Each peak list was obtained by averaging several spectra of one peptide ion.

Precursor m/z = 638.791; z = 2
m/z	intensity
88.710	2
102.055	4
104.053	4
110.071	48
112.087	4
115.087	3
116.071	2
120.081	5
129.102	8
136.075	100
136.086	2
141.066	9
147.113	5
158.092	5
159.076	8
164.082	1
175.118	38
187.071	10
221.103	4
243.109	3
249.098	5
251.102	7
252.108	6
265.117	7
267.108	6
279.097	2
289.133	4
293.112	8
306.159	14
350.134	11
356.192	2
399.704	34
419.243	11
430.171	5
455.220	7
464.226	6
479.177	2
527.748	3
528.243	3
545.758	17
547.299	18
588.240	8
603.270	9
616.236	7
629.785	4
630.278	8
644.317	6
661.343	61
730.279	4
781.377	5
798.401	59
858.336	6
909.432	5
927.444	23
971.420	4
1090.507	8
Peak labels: 102.055 [imm E], 104.053 [imm M], 110.071 [imm H], 112.087 [imm R-NH3], 136.075 [imm Y], 158.092 [y1-NH3], 159.076 [a2], 175.118 [y1], 187.071 [b2], 243.109 [NQ internal], 249.098 [EH-H2O internal], 251.102 [DY-CO internal], 252.108 [HN internal], 265.117 [YE-CO internal], 267.108 [EH internal], 279.097 [DY internal], 289.133 [y2-NH3], 293.112 [YE internal], 306.159 [y2], 350.134 [b3], 356.192 [NQL internal], 399.704 [y6^2], 419.243 [y3], 430.171 [YEH internal], 455.220 [y7-H2O^2], 464.226 [y7^2], 479.177 [b4], 545.758 [y8^2], 547.299 [y4], 588.240 [a5], 603.270 [y9^2], 616.236 [b5], 629.785 [precursor-H2O^2], 630.278 [precursor-NH3^2], 644.317 [y5-NH3], 661.343 [y5], 730.279 [b6], 781.377 [y6-NH3], 798.401 [y6], 858.336 [b7], 909.432 [y7-H2O], 927.444 [y7], 971.420 [b8], 1090.507 [y8]
Putative peptide: ADYEHNQLMR, probability 0.99
Chemical formula: C53H81N17O18S
Monoisotopic mass: 1275.5666 Da
Protein: Phosphoenolpyruvate carboxylase (ppc, P00864)
Position in protein: 167-176
Organism: Escherichia coli

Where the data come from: Species of origin: Escherichia coli. The data were collected using HCD fragmentation.